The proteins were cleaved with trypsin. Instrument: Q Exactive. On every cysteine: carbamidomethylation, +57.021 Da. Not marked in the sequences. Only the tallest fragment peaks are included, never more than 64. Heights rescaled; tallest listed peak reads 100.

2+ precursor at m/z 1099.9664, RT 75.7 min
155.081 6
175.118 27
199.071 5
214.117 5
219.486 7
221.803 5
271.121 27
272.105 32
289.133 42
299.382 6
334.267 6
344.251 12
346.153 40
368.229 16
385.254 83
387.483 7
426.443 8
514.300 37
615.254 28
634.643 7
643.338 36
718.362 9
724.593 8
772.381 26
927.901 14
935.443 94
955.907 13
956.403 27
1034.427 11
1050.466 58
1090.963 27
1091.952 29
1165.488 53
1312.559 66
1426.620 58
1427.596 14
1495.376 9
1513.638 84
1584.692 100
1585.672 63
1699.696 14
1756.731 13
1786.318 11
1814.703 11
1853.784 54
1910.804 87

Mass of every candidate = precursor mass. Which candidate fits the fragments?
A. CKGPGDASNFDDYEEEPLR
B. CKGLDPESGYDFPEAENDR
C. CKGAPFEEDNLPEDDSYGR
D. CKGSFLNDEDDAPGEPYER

Candidate A: CKGPGDASNFDDYEEEPLR.

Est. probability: 99%
Interpreted peaks: 155.081 -> internal GP, 175.118 -> y1, 271.121 -> b2-H2O, 272.105 -> b2-NH3, 289.133 -> b2, 346.153 -> b3, 368.229 -> y3-NH3, 385.254 -> y3, 514.300 -> y4, 615.254 -> b6, 643.338 -> y5, 772.381 -> y6, 935.443 -> y7, 955.907 -> y17 2+, 956.403 -> y17 2+ iso1, 1034.427 -> b10, 1050.466 -> y8, 1090.963 -> precursor-H2O 2+, 1165.488 -> y9, 1312.559 -> y10, 1426.620 -> y11, 1513.638 -> y12, 1584.692 -> y13, 1699.696 -> y14, 1756.731 -> y15, 1814.703 -> b16, 1853.784 -> y16, 1910.804 -> y17